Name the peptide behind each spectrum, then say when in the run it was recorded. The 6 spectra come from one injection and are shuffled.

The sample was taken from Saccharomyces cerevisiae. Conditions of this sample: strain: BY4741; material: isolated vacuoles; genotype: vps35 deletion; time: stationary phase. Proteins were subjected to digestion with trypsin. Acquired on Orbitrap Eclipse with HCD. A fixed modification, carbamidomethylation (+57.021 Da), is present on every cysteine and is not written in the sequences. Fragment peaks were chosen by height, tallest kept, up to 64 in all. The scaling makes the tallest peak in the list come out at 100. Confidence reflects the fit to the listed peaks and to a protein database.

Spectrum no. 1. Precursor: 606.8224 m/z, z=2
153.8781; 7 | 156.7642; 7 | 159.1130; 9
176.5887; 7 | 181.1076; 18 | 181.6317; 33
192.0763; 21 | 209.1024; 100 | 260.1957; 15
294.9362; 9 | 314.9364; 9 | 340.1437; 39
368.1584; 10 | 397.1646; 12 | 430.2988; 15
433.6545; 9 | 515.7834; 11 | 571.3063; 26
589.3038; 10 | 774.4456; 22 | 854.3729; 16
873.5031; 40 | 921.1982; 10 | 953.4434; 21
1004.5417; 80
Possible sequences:
1. AHMVNTEAVIK: almost certain
Peak assignments: 181.1076 is a2+, 209.1024 is b2+, 260.1957 is y2+, 340.1437 is b3+, 430.2988 is y4+, 571.3063 is y10++, 774.4456 is y7+, 854.3729 is b8+, 873.5031 is y8+, 953.4434 is b9+, 1004.5417 is y9+
Elution time: 17.0 minutes

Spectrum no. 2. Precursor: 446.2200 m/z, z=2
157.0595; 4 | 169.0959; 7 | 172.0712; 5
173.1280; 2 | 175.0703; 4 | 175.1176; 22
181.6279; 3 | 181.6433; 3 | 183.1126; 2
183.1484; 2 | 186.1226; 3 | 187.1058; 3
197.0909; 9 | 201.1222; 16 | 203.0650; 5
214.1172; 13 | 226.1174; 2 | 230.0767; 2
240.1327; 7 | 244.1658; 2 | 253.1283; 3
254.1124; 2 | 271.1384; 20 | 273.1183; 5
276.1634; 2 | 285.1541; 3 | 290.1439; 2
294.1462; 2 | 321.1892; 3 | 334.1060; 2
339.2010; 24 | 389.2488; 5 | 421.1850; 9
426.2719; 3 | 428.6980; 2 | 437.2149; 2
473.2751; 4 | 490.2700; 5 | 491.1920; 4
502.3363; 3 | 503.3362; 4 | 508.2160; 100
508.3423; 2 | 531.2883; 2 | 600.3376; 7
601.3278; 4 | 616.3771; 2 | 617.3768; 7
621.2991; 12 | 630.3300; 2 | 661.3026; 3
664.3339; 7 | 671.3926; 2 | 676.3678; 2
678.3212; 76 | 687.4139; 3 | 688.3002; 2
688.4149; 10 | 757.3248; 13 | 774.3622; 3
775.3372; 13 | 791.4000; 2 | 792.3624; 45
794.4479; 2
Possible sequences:
1. VNGISMDR: almost certain
Peak assignments: 172.0712 is internal NG, 173.1280 is internal IS-CO, 175.1176 is y1+, 183.1126 is internal IS-H2O, 186.1226 is a2+, 197.0909 is b2-NH3+, 201.1222 is internal IS, 214.1172 is b2+, 253.1283 is b3-H2O+, 254.1124 is b3-NH3+, 271.1384 is b3+, 273.1183 is y2-NH3+, 285.1541 is internal NGI, 290.1439 is y2+, 334.1060 is internal SMD, 421.1850 is y3+, 437.2149 is parent-H2O++, 491.1920 is y4-NH3+, 508.2160 is y4+, 621.2991 is y5+, 678.3212 is y6+, 775.3372 is y7-NH3+, 792.3624 is y7+
Elution time: 15.4 minutes

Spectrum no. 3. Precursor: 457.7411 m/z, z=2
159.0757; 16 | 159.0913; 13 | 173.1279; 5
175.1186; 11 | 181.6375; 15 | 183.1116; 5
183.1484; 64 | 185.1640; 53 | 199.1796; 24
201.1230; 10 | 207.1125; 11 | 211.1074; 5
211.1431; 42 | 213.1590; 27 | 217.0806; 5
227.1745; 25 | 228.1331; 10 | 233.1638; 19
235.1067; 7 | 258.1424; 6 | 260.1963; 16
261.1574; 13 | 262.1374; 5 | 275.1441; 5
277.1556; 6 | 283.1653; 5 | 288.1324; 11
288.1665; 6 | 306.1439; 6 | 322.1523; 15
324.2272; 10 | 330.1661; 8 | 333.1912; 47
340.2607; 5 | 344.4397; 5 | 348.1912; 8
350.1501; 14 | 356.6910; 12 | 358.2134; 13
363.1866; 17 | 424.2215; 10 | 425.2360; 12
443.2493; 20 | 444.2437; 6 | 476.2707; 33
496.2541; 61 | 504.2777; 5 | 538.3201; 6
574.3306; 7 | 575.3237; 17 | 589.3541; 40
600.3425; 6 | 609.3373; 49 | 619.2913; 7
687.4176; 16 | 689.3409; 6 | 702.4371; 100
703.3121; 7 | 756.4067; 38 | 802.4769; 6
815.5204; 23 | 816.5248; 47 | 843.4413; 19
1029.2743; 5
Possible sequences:
1. ASFIYWK: almost certain
Peak assignments: 159.0757 is b2+, 159.0913 is imm W, 288.1324 is b3-H2O+, 306.1439 is b3+, 333.1912 is y2+, 348.1912 is internal SFI, 424.2215 is internal FIY, 496.2541 is y3+, 609.3373 is y4+, 756.4067 is y5+, 843.4413 is y6+
Elution time: 40.4 minutes

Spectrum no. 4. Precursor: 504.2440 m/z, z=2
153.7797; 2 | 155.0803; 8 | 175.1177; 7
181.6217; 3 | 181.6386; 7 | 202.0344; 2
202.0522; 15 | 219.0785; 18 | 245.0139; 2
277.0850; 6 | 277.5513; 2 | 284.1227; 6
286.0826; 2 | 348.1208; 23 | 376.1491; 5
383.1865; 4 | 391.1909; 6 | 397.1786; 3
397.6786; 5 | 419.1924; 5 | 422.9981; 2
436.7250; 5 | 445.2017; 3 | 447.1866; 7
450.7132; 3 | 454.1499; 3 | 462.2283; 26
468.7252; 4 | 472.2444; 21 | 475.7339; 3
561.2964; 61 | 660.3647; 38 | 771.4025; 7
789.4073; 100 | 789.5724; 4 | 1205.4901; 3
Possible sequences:
1. AM(ox)EVVASER: almost certain
Peak assignments: 155.0803 is b2-CH4SO+, 175.1177 is y1+, 219.0785 is b2+, 277.0850 is internal M(ox)E, 284.1227 is b3-CH4SO+, 348.1208 is b3+, 376.1491 is internal M(ox)EV, 391.1909 is y3+, 419.1924 is a4+, 436.7250 is y8-CH4SO++, 445.2017 is y4-NH3+, 447.1866 is b4+, 462.2283 is y4+, 468.7252 is y8++, 472.2444 is parent-CH4SO++, 561.2964 is y5+, 660.3647 is y6+, 771.4025 is y7-H2O+, 789.4073 is y7+
Elution time: 9.2 minutes

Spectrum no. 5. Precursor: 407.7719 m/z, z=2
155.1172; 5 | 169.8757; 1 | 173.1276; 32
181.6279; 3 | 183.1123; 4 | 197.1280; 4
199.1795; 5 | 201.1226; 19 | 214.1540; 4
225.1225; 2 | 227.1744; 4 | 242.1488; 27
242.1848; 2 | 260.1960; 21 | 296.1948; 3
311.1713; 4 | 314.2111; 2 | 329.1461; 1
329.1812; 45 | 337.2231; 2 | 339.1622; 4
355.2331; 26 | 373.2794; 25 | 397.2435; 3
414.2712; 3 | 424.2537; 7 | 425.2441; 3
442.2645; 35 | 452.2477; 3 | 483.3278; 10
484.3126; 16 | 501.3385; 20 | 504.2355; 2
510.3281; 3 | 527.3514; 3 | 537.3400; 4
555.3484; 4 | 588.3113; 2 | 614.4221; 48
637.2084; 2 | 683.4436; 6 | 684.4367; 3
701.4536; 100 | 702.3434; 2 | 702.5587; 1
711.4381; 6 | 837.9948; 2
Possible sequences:
1. LSIQLLK: almost certain
Peak assignments: 173.1276 is a2+, 183.1123 is b2-H2O+, 199.1795 is internal LL-CO, 201.1226 is b2+, 214.1540 is internal IQ-CO, 227.1744 is internal LL, 242.1488 is internal IQ, 242.1848 is y2-H2O+, 260.1960 is y2+, 296.1948 is b3-H2O+, 311.1713 is internal SIQ-H2O, 329.1812 is internal SIQ, 355.2331 is internal IQL, 373.2794 is y3+, 414.2712 is a4+, 424.2537 is b4-H2O+, 442.2645 is b4+, 483.3278 is y4-H2O+, 484.3126 is y4-NH3+, 501.3385 is y4+, 527.3514 is a5+, 537.3400 is b5-H2O+, 555.3484 is b5+, 614.4221 is y5+, 683.4436 is y6-H2O+, 701.4536 is y6+
Elution time: 38.9 minutes

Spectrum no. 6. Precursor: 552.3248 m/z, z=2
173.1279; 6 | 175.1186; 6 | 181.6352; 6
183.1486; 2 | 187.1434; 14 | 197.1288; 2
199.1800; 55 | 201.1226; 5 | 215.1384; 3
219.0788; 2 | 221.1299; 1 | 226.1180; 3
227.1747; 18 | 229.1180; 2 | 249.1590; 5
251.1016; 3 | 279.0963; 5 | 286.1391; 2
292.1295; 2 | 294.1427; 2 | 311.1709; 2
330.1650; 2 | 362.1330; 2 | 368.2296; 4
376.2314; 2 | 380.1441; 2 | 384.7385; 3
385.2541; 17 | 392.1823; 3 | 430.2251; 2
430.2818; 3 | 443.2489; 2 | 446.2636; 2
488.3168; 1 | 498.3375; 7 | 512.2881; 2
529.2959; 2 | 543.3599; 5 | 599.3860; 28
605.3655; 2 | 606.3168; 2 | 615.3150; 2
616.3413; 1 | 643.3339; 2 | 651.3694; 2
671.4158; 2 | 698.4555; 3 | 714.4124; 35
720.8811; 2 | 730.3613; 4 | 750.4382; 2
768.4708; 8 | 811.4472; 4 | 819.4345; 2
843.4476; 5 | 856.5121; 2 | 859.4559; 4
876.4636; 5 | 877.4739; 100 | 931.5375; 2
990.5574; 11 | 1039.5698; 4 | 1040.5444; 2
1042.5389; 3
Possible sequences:
1. LLYDTLPLR: almost certain
Peak assignments: 175.1186 is y1+, 187.1434 is internal TL-CO, 197.1288 is internal TL-H2O, 199.1800 is a2+, 215.1384 is internal TL, 227.1747 is b2+, 251.1016 is internal YD-CO, 279.0963 is internal YD, 330.1650 is internal DTL, 362.1330 is internal YDT-H2O, 368.2296 is y3-NH3+, 380.1441 is internal YDT, 385.2541 is y3+, 392.1823 is internal LYD, 498.3375 is y4+, 599.3860 is y5+, 606.3168 is b5+, 714.4124 is y6+, 859.4559 is y7-H2O+, 877.4739 is y7+, 990.5574 is y8+
Elution time: 48.0 minutes